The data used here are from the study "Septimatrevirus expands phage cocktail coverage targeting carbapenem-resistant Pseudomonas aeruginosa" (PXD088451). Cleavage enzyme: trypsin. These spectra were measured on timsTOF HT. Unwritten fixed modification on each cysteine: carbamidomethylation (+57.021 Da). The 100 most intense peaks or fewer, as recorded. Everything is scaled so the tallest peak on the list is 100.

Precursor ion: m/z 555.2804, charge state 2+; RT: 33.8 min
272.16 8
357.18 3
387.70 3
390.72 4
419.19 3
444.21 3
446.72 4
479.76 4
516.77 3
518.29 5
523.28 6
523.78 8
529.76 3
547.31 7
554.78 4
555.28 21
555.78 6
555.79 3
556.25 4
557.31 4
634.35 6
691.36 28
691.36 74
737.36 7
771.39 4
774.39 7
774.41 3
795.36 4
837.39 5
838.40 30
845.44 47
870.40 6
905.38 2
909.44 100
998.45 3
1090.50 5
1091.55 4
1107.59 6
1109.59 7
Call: SIAM[Oxidation]GSTEGLK - 99%
Precursor error: +2.5 ppm; Bond coverage: 5 of 10; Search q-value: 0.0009; Precursor neutral mass: 1108.546 Da; Order not fixed by the main ion series: S1-I2, T7-K11
Marked peaks:
mz,ion
272.16,b3
523.28,parent-CH4SO²⁺
547.31,y5
555.28,parent²⁺
555.78,parent²⁺ 13C
555.79,parent²⁺ 13C
634.35,y6
691.36,y7
838.40,y8
845.44,y9-CH4SO
909.44,y9